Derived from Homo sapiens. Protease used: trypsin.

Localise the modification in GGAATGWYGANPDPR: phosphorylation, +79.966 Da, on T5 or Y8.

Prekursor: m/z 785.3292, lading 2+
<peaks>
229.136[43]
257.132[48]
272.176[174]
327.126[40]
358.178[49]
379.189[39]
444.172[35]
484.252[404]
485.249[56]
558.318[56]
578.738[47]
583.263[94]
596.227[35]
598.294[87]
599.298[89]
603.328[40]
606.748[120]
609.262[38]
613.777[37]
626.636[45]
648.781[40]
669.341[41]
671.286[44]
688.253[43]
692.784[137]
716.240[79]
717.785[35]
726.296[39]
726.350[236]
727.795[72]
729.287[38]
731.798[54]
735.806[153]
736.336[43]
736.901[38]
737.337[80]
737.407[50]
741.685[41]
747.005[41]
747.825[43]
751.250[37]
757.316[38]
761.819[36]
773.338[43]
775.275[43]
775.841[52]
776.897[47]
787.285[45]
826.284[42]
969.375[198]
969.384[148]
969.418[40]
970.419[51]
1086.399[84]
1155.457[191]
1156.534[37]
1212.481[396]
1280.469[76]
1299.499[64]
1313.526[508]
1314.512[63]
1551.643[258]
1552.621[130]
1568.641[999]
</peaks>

y8 at 969.384, y9 at 1155.457 and y10 at 1212.481: consistent with Y8, not with T5. Site: Y8. Peptide: GGAATGWY[Phospho]GANPDPR.

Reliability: 99%
Labelled peaks: {"272.176": "y2", "358.178": "b5", "484.252": "y4", "583.263": "b7-H2O", "598.294": "y5", "606.748": "y10(2+)", "669.341": "y6", "692.784": "y12(2+)", "726.350": "y7", "736.336": "precursor-H3PO4(2+)", "747.825": "y14-H2O(2+)", "826.284": "b8-H2O", "969.384": "y8", "1086.399": "b11", "1155.457": "y9", "1212.481": "y10", "1280.469": "b13-H2O", "1313.526": "y11"}